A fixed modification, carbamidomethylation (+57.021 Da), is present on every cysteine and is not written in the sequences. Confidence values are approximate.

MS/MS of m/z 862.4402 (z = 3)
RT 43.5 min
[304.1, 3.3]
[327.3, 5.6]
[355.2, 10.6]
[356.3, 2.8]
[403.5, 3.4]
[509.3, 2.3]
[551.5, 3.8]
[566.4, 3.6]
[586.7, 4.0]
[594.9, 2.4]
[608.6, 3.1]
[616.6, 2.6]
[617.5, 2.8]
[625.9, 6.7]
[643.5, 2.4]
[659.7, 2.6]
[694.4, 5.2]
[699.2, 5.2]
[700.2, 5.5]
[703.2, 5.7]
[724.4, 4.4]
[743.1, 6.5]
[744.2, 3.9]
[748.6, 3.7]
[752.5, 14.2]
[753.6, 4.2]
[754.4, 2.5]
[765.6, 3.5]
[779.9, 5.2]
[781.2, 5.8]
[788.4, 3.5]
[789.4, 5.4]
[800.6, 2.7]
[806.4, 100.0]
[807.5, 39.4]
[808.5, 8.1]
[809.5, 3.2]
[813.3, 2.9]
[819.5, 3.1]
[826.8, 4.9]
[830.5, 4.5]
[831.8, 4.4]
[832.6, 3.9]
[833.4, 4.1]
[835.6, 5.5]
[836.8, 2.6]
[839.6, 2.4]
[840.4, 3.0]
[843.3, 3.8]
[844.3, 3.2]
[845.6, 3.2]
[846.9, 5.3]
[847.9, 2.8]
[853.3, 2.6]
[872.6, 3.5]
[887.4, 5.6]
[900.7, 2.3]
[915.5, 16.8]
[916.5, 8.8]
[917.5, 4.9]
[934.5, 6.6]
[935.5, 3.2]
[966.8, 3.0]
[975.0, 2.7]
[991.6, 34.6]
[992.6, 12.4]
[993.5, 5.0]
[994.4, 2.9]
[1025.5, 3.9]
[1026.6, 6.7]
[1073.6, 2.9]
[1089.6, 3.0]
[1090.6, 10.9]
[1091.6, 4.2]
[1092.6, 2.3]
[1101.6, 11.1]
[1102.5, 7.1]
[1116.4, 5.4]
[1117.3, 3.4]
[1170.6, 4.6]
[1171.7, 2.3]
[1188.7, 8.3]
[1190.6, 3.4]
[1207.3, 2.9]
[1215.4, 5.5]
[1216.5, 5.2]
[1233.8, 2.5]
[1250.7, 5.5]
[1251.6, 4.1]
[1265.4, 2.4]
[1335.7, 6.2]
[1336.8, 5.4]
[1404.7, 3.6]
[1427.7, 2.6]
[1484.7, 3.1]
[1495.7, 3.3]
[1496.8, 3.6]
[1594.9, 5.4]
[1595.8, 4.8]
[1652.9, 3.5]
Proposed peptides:
  RVVPNSVYWSFCVGKPTVNYGR: 99%
Intensity explained: 57%; Cleavages seen: 11 of 21; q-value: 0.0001; Source protein: Pseudouridylate synthase RPUSD4, mitochondrial (Tb09.160.2000, Q38FJ3); Observed mass: 2584.299 Da
Peak labels:
| m/z | ion |
|---|---|
| 509.3 | y4 |
| 806.4 | y7 +PTV |
| 934.5 | y8 +K |
| 991.6 | y9 +G |
| 1090.6 | y10 +V |
| 1250.7 | y11 +C |
| 625.9 | y11^2 |
| 1484.7 | y13 +SF |
| 743.1 | y13^2 |
| 566.4 | b5 |
| 752.5 | b7 +SV |
| 915.5 | b8 +Y |
| 1101.6 | b9 +W |
| 1188.7 | b10 +S |
| 1335.7 | b11 +F |
| 1495.7 | b12 +C |
| 1594.9 | b13 +V |
| 788.4 | y7-H2O |
| 1170.6 | b10-H2O |
| 355.2 | y6^2 or b3 |
| 753.6 | b7 iso1 |
| 807.5 | y7 iso1 |
| 935.5 | y8 iso1 |
| 992.6 | y9 iso1 |
| 1091.6 | y10 iso1 |
| 1102.5 | b9 iso1 |
| 1171.7 | b10-H2O iso1 |
| 1251.6 | y11 iso1 |
| 1336.8 | b11 iso1 |
| 1496.8 | b12 iso1 |
| 1595.8 | b13 iso1 |

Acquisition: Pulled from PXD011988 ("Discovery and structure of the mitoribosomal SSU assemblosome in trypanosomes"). The biological material was derived from Trypanosoma brucei brucei TREU927. Sample details: strain: TREU927; material: affinity-purified mitoribosomal small subunit assembly intermediate. Digestion of the proteins employed trypsin. The mass spectrometer used for acquisition was LTQ Orbitrap Elite. Fragments were measured at unit resolution, so match them within 0.5 m/z.